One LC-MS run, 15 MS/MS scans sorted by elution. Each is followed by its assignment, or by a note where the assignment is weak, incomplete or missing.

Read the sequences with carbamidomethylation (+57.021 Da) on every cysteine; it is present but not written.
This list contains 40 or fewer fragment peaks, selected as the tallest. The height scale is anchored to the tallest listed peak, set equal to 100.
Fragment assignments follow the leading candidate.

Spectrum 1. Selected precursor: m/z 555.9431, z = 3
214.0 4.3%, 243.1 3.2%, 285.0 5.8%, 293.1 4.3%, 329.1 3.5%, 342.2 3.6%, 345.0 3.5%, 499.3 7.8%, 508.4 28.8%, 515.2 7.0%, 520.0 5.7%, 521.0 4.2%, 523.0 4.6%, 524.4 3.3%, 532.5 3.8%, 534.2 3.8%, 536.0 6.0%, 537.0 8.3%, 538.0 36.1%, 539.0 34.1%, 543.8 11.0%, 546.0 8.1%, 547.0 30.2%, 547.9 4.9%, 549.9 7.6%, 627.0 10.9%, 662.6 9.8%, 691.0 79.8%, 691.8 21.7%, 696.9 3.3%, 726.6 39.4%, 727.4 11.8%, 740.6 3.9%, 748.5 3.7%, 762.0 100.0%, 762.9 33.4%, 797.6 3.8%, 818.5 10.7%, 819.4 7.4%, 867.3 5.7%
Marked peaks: 627.0 y10++, 662.6 y11++ +A, 691.0 y12++ +G, 726.6 y13++ +A, 762.0 y14++ +A, 508.4 y14+++, 214.0 b3+ +AAA, 285.0 b4+ +A, 243.1 y2-NH3+
Top candidate: AAAAGAAHPTYFEM(ox)IK via the M+1 peak (0.99)
Elemental formula: C75H113N19O22S
Neutral mass: 1664.807 Da (M+1 peak)

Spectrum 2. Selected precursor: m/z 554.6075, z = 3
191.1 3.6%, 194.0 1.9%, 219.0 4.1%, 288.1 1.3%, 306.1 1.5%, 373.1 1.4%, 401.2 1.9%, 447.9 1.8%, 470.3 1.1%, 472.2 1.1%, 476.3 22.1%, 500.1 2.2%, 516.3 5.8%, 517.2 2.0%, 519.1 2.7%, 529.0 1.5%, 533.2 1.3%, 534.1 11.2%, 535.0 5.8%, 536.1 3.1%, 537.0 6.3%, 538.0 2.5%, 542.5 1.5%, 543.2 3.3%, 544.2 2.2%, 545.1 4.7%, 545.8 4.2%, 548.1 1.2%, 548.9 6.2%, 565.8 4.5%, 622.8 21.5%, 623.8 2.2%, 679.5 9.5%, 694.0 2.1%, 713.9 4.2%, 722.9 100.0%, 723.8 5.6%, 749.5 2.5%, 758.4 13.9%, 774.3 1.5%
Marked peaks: 543.2 b6+, 758.4 b9+ +GAS, 694.0 b15++
Top candidate: AEEAAAGASEGLSEIQK via the M+1 peak (0.75)
Neutral mass: 1660.801 Da (M+1 peak)

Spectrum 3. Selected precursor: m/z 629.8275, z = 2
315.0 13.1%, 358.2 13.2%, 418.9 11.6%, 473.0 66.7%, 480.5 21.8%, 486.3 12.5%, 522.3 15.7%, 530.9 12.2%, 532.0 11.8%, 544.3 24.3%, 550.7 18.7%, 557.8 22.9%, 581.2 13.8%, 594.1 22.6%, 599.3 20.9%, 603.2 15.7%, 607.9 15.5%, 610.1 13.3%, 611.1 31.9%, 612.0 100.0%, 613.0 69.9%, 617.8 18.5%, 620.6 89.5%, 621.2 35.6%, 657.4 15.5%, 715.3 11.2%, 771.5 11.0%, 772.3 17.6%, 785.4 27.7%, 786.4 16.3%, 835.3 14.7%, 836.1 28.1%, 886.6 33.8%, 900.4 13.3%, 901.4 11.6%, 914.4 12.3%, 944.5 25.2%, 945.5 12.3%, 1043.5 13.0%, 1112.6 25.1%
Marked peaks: 358.2 y3+ +NPK, 486.3 y4+ +Q, 599.3 y5+ +L, 785.4 y6+ +W, 914.4 y7+ +E, 1043.5 y8+ +E, 522.3 y8++, 473.0 b4+, 772.3 b6+ +WL, 900.4 b7+ +Q, 620.6 parent-H2O++, 621.2 parent-NH3++, 786.4 y6+ isotope
Top candidate: LTEEWLQNPK via the M+1 peak (0.99)
Elemental formula: C57H88N14O18
Neutral mass: 1257.640 Da (M+1 peak)

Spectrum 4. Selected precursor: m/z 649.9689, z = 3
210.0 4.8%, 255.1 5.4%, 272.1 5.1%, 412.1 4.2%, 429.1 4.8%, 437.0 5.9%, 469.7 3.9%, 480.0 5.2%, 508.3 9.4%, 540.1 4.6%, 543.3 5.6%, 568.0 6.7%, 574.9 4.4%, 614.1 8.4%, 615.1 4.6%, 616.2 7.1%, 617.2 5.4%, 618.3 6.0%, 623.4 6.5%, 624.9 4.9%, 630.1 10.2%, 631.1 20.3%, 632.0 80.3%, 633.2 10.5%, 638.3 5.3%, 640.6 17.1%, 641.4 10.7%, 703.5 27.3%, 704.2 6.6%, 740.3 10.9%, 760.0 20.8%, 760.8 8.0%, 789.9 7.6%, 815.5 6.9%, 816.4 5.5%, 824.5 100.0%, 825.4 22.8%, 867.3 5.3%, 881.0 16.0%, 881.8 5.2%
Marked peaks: 616.2 y6+, 508.3 y9++ +NRE, 623.4 y11++ +DD, 703.5 y12++ +C, 760.0 y13++ +I, 824.5 y14++ +E, 881.0 y15++ +L, 429.1 b3+ +WLE, 272.1 a2+
Top candidate: WLEICDDNREPVGESK via the M+1 peak (0.90)
Elemental formula: C82H127N23O30S
Neutral mass: 1946.885 Da (M+1 peak)

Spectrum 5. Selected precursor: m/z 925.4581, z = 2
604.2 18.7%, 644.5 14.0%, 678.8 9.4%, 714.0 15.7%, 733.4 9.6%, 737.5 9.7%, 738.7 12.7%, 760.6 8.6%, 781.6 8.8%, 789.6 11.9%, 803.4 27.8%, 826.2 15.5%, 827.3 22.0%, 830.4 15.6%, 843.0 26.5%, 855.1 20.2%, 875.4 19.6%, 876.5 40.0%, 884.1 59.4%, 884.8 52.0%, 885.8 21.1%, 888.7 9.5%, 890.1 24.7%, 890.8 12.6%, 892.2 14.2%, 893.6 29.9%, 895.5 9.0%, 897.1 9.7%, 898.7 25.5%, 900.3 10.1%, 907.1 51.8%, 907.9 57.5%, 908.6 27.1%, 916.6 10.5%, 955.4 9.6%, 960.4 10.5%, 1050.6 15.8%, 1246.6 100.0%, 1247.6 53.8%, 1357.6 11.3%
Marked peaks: 644.5 y6+, 1050.6 y9+ +NEY, 1246.6 y11+ +PV, 803.4 y15++, 604.2 b6+, 916.6 parent-H2O++, 1247.6 y11+ isotope
Top candidate: MISSGQPVNEYIDAAVR (0.70)
Neutral mass: 1848.902 Da

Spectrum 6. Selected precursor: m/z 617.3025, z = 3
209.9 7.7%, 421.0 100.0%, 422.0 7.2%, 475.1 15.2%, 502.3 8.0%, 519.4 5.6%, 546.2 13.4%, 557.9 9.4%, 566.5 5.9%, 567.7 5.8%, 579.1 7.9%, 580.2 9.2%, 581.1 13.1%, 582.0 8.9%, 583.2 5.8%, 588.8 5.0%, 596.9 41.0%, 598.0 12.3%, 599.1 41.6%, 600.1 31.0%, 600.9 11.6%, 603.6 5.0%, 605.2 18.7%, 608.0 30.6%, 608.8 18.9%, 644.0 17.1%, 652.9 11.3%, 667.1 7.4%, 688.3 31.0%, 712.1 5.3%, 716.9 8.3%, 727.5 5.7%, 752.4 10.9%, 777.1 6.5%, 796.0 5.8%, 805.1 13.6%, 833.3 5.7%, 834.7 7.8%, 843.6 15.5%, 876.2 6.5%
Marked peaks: 475.1 y5+, 546.2 y6+ +A, 805.1 b8+, 876.2 b9+ +A, 652.9 b15++, 688.3 b16++ +A, 716.9 b17++ +G, 752.4 b18++ +A, 796.0 b19++ +S, 599.1 y7-H2O+, 557.9 b13-H2O++, 843.6 b20-H2O++
Top candidate: FTAEDVAAAAGGATAAGASLQ (0.60)
Neutral mass: 1848.886 Da

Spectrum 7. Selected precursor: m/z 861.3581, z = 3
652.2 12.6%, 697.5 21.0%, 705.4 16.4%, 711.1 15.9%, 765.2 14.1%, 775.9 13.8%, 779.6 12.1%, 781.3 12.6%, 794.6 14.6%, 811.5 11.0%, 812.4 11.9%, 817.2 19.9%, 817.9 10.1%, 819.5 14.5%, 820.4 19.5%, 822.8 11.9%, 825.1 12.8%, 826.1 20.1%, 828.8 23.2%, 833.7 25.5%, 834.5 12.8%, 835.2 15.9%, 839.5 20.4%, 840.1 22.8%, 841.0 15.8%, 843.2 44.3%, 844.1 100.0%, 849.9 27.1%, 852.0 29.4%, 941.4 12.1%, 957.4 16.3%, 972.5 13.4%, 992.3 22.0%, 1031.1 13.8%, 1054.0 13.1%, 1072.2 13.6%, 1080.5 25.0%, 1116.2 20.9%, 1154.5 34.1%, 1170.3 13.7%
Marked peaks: 828.8 y15++, 1054.0 y19++, 957.4 b17++, 1031.1 b18++ +F, 1080.5 b19++ +V, 1116.2 b20++ +A
Top candidate: IMDDFDTSGNDTVEEDEFVAGM(ox)K via the M+1 peak (0.35); or IM(ox)DDFDTSGNDTVEEDEFVAGMK via the M+1 peak (0.25)
The fragments leave the site open.
Neutral mass: 2581.052 Da (M+1 peak)

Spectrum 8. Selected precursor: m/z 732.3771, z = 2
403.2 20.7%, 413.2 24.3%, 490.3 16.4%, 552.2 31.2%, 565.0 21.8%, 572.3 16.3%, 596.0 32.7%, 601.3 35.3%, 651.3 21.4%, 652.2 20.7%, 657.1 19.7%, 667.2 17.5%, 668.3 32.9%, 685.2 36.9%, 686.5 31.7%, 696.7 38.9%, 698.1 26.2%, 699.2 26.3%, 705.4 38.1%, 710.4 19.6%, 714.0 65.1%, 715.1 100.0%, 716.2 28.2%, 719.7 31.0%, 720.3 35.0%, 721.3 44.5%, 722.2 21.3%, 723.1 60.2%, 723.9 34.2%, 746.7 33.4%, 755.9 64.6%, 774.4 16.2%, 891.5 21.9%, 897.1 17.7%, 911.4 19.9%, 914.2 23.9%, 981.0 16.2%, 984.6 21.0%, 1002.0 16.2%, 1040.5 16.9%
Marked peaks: -
Top candidate: unassigned
Neutral mass: 1462.740 Da

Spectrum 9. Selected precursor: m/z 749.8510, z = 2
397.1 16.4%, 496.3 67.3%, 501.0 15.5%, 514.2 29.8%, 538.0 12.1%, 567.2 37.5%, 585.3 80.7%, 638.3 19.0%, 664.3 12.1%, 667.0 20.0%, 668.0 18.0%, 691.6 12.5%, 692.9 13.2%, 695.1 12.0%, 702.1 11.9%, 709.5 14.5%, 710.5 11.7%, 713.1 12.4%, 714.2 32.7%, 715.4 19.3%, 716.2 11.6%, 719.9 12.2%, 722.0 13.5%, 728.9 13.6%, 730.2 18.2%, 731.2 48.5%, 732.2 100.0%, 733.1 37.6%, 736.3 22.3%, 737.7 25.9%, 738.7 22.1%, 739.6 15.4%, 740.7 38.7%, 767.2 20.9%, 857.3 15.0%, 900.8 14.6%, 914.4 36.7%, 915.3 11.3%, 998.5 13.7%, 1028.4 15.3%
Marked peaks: 638.3 y5+, 767.2 y6+ +E, 914.4 y7+ +F, 514.2 y8++ +L, 585.3 b5+, 567.2 b5-H2O+, 740.7 parent-H2O++, 915.3 y7+ isotope
Top candidate: GDWLLFEYQN(deam)GR (0.35)
Neutral mass: 1497.687 Da

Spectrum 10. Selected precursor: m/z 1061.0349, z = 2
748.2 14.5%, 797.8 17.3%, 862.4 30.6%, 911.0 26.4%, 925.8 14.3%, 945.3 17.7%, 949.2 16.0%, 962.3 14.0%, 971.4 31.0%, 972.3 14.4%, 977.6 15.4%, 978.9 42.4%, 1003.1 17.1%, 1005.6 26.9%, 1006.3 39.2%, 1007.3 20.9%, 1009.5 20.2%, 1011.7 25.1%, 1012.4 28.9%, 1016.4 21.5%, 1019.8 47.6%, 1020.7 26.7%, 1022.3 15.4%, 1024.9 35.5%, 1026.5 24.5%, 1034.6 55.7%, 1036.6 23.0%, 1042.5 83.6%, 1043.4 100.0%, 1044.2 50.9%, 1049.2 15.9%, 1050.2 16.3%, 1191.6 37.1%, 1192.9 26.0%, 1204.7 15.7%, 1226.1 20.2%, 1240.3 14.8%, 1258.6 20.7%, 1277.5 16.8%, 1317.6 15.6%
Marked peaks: 862.4 y8+, 1191.6 y11+ +SEL, 1016.4 b10+, 1258.6 b12+ +EL
Top candidate: ELADATQSLSELGSELEISK via the M+1 peak (0.55)
Neutral mass: 2120.055 Da (M+1 peak)

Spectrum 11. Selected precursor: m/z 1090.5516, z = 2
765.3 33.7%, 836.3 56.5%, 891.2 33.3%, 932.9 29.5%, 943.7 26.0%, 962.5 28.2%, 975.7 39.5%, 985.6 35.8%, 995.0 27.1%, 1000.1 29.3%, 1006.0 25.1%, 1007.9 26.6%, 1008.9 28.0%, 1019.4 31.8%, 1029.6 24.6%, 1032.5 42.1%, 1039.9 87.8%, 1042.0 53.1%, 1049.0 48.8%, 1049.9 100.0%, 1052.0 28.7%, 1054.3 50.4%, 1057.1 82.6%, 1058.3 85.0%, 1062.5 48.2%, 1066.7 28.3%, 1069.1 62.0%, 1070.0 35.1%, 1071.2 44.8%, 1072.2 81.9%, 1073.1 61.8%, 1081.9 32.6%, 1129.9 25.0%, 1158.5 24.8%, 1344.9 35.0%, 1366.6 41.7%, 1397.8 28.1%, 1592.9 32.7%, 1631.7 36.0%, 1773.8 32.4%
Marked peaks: 765.3 y7+, 836.3 y8+ +A, 1592.9 y14+, 1631.7 b14+, 1773.8 b16+ +AA, 1397.8 b12-H2O+, 1081.9 parent-H2O++
Top candidate: AQQLFTVEQWLATDAAPYK (0.35)
Neutral mass: 2179.089 Da

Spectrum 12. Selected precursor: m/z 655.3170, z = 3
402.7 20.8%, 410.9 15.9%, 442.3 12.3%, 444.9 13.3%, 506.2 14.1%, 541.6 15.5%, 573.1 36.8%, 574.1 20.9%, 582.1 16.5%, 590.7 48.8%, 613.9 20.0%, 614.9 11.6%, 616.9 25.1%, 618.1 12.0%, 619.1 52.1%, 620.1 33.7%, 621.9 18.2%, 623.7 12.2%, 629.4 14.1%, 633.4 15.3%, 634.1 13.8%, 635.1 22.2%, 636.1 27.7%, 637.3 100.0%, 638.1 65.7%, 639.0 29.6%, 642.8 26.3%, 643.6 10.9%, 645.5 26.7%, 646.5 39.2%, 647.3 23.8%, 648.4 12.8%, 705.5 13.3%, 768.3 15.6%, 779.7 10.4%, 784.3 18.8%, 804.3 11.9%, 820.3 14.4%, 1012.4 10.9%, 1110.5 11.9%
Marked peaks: -
Top candidate: unassigned
Neutral mass: 1962.929 Da

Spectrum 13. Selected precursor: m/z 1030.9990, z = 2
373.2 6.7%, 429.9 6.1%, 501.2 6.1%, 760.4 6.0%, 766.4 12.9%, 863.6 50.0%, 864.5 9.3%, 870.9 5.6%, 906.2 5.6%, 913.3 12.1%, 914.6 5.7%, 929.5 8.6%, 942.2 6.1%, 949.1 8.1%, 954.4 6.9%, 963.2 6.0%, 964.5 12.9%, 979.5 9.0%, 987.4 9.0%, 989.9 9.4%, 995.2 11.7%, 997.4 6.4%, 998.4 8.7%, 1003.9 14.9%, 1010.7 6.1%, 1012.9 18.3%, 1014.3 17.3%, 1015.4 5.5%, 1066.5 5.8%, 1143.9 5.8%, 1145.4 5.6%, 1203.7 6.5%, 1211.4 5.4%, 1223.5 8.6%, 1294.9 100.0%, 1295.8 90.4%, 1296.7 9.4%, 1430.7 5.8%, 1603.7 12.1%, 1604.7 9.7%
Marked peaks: 766.4 y6+, 913.3 y7+ +F, 1014.3 y8+ +T, 1603.7 y13+, 1294.9 b12+, 997.4 y8-NH3+, 1015.4 y8+ isotope, 1295.8 b12+ isotope, 1604.7 y13+ isotope
Top candidate: GIQASPTDYLTFFCLGNR via the M+1 peak (0.60)
Neutral mass: 2059.983 Da (M+1 peak)

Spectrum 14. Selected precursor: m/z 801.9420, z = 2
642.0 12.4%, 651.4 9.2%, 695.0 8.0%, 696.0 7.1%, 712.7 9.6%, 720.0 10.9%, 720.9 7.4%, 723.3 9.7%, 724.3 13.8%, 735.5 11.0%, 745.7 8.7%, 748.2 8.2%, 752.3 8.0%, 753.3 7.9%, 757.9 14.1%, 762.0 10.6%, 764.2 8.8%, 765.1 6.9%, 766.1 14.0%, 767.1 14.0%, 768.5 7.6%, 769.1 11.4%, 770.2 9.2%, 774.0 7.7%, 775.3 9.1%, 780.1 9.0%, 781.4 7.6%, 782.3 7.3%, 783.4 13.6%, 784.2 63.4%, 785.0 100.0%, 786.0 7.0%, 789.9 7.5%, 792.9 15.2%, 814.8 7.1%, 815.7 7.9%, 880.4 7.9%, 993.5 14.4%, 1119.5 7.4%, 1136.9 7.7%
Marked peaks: 880.4 y7+, 993.5 y8+ +I
Top candidate: TFFAAAILAMRHPR via the M+1 peak (0.70)
Neutral mass: 1601.869 Da (M+1 peak)

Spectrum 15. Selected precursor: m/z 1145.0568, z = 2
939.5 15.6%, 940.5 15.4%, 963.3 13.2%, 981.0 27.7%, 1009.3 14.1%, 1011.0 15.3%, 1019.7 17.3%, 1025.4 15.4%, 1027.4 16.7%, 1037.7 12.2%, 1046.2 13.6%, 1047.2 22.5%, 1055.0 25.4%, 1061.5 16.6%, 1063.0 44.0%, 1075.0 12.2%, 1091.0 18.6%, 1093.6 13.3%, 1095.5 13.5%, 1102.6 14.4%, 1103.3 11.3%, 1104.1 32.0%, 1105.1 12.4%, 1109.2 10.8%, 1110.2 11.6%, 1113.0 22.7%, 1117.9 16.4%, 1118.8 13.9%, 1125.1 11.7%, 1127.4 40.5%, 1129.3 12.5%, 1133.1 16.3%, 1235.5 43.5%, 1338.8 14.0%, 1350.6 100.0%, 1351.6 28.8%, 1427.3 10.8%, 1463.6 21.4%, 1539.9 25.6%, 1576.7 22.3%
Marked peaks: 1009.3 y8+, 1235.5 y10+ +PE, 1350.6 y11+ +D, 1463.6 y12+ +I, 1576.7 y13+ +L, 939.5 b9+, 1351.6 y11+ isotope
Top candidate: N(deam)GELANLLIDPEFAQEIMDR (0.50); or NGELAN(deam)LLIDPEFAQEIMDR (0.25)
The fragments leave the site open.
Neutral mass: 2288.099 Da

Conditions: Only two runs are present: one labelled as a control and one labelled 'PDSSalt', probably a salt treatment or a different sample type. The peptides result from digestion with trypsin. Fragmentation | CID. The fragment scans are low resolution (about ±0.5 m/z).